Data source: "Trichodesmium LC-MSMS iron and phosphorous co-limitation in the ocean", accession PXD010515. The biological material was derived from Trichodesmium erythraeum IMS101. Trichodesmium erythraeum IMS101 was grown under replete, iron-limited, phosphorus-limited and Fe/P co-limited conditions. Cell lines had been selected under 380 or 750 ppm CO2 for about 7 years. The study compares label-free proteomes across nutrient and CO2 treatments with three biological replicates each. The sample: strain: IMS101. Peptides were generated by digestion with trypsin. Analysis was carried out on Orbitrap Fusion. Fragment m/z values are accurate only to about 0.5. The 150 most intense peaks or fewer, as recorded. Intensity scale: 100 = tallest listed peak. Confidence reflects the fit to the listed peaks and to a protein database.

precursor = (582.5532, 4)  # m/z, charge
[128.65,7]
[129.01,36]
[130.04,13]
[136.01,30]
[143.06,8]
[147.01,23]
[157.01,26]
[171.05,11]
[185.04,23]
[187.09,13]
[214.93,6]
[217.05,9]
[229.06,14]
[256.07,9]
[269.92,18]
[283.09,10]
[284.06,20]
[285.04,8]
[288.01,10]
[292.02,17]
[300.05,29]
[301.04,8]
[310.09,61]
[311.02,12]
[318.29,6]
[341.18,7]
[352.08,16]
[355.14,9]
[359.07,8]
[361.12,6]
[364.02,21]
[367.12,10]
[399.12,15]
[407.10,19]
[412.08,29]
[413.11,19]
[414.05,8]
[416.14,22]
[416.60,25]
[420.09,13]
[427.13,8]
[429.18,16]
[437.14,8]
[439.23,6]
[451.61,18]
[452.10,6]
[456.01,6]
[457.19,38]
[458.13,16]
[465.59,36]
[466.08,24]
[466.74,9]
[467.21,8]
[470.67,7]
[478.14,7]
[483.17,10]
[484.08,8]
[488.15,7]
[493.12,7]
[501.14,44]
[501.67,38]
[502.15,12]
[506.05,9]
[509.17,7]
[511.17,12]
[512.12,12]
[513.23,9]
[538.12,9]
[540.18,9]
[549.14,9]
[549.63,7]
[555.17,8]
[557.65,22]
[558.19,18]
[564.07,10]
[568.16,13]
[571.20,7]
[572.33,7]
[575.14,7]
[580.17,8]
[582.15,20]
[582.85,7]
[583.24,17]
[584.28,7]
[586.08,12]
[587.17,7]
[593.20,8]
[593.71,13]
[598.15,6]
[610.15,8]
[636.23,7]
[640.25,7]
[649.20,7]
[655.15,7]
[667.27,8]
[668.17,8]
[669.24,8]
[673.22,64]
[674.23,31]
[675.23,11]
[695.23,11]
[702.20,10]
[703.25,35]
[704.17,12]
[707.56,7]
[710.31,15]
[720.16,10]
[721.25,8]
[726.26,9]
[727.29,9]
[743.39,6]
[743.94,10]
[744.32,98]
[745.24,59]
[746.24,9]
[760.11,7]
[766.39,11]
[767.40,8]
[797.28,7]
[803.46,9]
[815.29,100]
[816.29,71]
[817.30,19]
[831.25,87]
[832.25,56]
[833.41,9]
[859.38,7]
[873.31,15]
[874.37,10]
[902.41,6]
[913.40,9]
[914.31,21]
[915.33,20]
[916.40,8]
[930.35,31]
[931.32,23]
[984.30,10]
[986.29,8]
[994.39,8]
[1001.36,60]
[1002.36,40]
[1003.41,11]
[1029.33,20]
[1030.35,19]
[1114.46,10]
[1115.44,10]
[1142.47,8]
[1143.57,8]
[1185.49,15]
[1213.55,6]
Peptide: AGYKPGEQVALALDVAASEFYK
Probability correct: 99%
Alternative assignments: none
Share of listed intensity explained: 49%
Bonds covered: 18 of 21
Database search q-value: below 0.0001
Protein match: Enolase (eno, Q110V4)
Location: 230-251
Order taken from the database: A1-G2, P5-E7
Marked peaks:
815.29  y7
744.32  y6
831.25  b8
673.22  y5
310.09  y2
1001.36  b10
745.24  y6 13C
832.25  b8 13C
501.14  b10²⁺
1002.36  b10 13C
457.19  y3
465.59  b9²⁺
129.01  b2
703.25  b7
674.23  y5 13C
930.35  b9
136.01  Imm-Y
931.32  b9 13C
147.01  y1
557.65  b11²⁺
416.14  b8²⁺
914.31  y8
1029.33  y9
292.02  b3
352.08  b7²⁺
458.13  y3 13C
1185.49  b12
420.09  b4
568.16  y4-H2O
704.17  b7 13C
586.08  y4
1114.46  b11
726.26  y6-H2O
913.40  b9-NH3
1142.47  y10
593.20  b12²⁺
797.28  y7-H2O
902.41  a9
439.23  y3-H2O
1213.55  y11